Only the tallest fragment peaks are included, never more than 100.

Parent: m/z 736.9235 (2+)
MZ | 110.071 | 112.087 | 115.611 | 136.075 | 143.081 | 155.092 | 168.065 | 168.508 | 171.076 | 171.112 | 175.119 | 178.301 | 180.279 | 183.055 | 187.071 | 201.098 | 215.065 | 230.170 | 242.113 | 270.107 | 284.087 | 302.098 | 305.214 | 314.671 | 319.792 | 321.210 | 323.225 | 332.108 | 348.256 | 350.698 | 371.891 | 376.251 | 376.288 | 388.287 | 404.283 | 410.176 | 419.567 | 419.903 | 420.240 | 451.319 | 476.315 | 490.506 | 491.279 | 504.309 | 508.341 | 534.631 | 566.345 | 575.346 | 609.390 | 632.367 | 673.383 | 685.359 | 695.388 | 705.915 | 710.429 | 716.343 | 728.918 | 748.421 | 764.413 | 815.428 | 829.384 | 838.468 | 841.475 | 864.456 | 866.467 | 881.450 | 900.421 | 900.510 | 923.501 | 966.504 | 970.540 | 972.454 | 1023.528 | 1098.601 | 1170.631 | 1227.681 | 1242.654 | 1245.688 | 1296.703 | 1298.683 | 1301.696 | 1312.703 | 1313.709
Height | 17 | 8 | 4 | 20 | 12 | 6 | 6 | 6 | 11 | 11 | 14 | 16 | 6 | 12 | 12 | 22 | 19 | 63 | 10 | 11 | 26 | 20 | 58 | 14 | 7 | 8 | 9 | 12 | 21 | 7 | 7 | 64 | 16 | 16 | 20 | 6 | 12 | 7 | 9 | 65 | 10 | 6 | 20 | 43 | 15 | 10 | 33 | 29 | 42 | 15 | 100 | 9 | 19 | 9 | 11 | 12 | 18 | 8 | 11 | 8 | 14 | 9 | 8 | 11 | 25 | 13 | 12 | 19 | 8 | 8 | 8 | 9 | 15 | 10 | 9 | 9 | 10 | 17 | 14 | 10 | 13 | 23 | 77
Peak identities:
451.319  y(1) +K[+304.2071]
609.390  y(3) +GT
710.429  y(4) +T
841.475  y(5) +M
376.251  b(1) +[+304.2071]-A
504.309  b(2) +Q
632.367  b(3) +Q
864.456  b(5) +MT
348.256  a(1)
476.315  a(2)
305.214  whole tag
Top candidate: [+304.2071]-AQQMTGTK[+304.2071]
Confidence: 98%
Modifications: a TMTpro tag on the N-terminus and a TMTpro tag on K8 | Formula: C50[13C]14H111N13[15N]4O19S | Precursor mass error: +0.7 ppm | Explained intensity: 24% | Backbone bonds with an ion: 6 of 7 | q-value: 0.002 | Observed mass: 1471.832 Da | Residues whose order the peaks leave open: G6-T7

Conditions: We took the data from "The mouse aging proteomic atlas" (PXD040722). The sample under study is from Mus musculus. Experimental condition: strain: C57BL/6J; genotype: wild type; mixed in run: ages 6, 15, 24 and 30 months. Protease for the digest: trypsin. Mass spectrometer used: Orbitrap Fusion Lumos.